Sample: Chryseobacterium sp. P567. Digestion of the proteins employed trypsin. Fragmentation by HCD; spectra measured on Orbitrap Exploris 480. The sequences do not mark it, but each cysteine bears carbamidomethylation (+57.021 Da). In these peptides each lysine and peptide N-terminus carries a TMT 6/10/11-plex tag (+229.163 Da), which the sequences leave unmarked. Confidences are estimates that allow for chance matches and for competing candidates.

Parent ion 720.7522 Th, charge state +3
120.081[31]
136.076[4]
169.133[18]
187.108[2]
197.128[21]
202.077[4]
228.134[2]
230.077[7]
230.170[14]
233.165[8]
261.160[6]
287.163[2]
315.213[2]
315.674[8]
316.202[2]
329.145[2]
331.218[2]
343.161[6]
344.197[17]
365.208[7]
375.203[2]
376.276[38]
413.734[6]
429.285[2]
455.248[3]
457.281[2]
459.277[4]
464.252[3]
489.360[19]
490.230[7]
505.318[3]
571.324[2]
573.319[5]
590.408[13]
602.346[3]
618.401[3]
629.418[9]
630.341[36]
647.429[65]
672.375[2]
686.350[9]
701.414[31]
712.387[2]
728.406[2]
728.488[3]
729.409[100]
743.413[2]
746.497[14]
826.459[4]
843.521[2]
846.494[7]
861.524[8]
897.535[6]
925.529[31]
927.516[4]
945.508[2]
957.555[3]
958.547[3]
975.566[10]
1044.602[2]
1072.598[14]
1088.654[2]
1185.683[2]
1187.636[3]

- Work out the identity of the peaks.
  376.28 is y1 +K, 489.36 is y2 +L, 590.41 is y3 +T, 647.43 is y4 +G, 746.50 is y5 +V, 861.52 is y6 +D, 975.57 is y7 +N, 1088.65 is y8 +L, 331.22 is b1 +T, 459.28 is b2 +Q, 573.32 is b3 +N, 630.34 is b4 +G, 729.41 is b5 +V, 826.46 is b6 +P, 925.53 is b7 +V, 1072.60 is b8 +F, 1185.68 is b9 +L, 629.42 is y4-H2O, 315.21 is y4-H2O++, 728.49 is y5-H2O, 843.52 is y6-H2O, 957.56 is y7-H2O, 958.55 is y7-NH3, 712.39 is b5-NH3, 602.35 is a4, 701.41 is a5, 897.54 is a7, 1044.60 is a8, 169.13 is internal VP-CO, 197.13 is internal VP, 228.13 is internal LN, 230.08 is internal ND, 233.17 is internal FL-CO, 261.16 is internal FL, 329.15 is internal NDV, 343.16 is internal LND, 344.20 is internal PVF, 375.20 is internal FLN, 457.28 is internal PVFL, 490.23 is internal FLND, 571.32 is internal PVFLN, 686.35 is internal PVFLND, 120.08 is immonium F, 230.17 is intact tag

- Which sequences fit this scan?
  TQNGVPVFLNDVGTLK
ID confidence: secure
Next best: none

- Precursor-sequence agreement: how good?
  We calculate m/z 720.7525, so the error is -0.4 ppm.

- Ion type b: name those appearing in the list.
  b1, b2, b3, b4, b5, b6, b7, b8 and b9.

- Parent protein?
  Efflux RND transporter permease subunit (EU348_05800, A0A411DK41, Chryseobacterium indologenes), residues 245 to 260.